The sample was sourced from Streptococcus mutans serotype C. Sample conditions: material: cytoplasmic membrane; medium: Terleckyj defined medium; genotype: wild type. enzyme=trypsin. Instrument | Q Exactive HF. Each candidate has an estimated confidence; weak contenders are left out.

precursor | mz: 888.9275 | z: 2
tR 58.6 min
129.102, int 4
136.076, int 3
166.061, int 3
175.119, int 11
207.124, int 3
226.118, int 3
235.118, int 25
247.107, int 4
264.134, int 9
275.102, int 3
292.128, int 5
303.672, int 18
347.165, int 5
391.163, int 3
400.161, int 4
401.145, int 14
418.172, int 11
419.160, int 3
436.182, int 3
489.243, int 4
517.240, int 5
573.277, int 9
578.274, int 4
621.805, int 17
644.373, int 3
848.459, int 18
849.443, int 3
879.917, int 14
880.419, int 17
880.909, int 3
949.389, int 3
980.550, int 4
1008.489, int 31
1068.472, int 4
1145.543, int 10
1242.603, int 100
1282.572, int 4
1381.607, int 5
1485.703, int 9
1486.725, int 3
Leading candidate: QYGSVPHC[Carbamidomethyl]GFGLGLER, 99%
Monoisotopic mass: 1775.8413 Da
Precursor error: -0.5 ppm
Share of listed intensity explained: 75%
Backbone bonds with an ion: 8 of 15
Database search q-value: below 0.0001
Source protein: Asparagine--tRNA ligase (asnS, Q8DTM2)
Location: 407-422
Protein's organism: Streptococcus mutans
Precursor neutral mass: 1775.840 Da
Ion assignments:
175.119	y1 +R
644.373	y6
848.459	y8 +GF
1008.489	y9 +C[Carbamidomethyl]
1145.543	y10 +H
573.277	y10^2
1242.603	y11 +P
621.805	y11^2
292.128	b2 +QY
436.182	b4 +GS
275.102	b2-NH3
418.172	b4-H2O
419.160	b4-NH3
517.240	b5-H2O
264.134	a2
879.917	p-H2O^2
880.419	p-NH3^2
207.124	int(PH-CO)
235.118	int(PH)
136.076	imm(Y)